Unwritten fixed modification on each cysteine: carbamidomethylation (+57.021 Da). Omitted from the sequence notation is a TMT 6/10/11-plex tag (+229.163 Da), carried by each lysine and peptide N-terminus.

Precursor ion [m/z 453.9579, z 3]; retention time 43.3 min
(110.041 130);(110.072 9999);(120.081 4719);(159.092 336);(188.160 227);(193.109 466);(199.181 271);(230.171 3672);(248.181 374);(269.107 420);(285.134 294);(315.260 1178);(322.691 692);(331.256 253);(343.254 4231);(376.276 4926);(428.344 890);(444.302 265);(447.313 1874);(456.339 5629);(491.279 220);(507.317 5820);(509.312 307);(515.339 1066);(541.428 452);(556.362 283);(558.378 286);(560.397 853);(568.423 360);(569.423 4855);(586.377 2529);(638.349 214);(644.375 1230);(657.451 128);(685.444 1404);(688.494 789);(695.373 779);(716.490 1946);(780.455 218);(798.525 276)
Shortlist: {"ILLFHMK": 0.98}
PTMs: only the fixed ones
Error: +0.3 ppm
Order not fixed by the main ion series: none
What each peak is: imm. H at 110.072 | imm. F at 120.081 | cleaved tag at 230.171 | internal HM at 269.107 | internal FH at 285.134 | a1+ at 315.260 | y3++ at 322.691 | b1+ at 343.254 | y1+ at 376.276 | a2+ at 428.344 | b2+ at 456.339 | y2+ at 507.317 | y6++ at 509.312 | a3+ at 541.428 | b3+ at 569.423 | y3+ at 644.375 | a4+ at 688.494 | b4+ at 716.490

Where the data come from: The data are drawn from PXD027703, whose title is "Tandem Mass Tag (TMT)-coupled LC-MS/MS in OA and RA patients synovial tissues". Organism of origin: Homo sapiens. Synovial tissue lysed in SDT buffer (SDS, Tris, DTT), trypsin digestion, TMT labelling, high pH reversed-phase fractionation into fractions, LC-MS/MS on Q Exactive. Recorded for this sample: run type: fraction series; material: synovial tissue; mixed groups: rheumatoid arthritis pools and osteoarthritis pools; extract: high pH reversed-phase peptide fraction. Digestion enzyme: trypsin. Instrument used: Q Exactive. Fragmentation used: HCD.